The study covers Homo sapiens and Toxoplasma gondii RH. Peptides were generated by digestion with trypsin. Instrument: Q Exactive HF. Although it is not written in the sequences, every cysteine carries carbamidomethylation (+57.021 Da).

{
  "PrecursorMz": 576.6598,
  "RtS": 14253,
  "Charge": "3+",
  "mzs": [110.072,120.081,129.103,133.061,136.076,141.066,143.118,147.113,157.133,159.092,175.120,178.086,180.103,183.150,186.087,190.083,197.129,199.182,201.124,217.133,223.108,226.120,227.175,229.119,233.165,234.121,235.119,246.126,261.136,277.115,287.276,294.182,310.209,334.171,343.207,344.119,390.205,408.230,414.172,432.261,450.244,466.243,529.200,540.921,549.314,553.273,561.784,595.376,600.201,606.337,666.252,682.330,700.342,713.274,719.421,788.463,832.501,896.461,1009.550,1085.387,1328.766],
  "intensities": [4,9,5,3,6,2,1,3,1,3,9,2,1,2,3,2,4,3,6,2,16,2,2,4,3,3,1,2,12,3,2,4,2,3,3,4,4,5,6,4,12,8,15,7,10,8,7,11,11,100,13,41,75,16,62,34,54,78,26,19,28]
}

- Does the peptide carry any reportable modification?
  No, nothing to report.

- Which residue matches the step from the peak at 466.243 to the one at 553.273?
  They sit 87.030 apart, and that matches serine (S) (residue mass 87.032).

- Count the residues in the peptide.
  The peptide has 16 residues.

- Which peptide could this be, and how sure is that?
  AVAHSSFPVLLGVFQR, probability 99%

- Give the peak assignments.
  606.337: y5
896.461: b9
700.342: b7
719.421: y6
832.501: y7
682.330: b7-H2O
1009.550: b10
450.244: y3
549.314: y4
120.081: immonium F
175.120: y1
553.273: b6
466.243: b5
110.072: immonium H
197.129: int(PV)
199.182: int(LL-CO)
227.175: int(LL)
143.118: a2

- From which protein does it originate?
  Uncharacterized protein (BN1205_030090, V5B672, Toxoplasma gondii), residues 233 to 248.

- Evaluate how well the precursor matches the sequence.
  Using the theoretical m/z of 576.6579, one obtains an error of +3.3 ppm.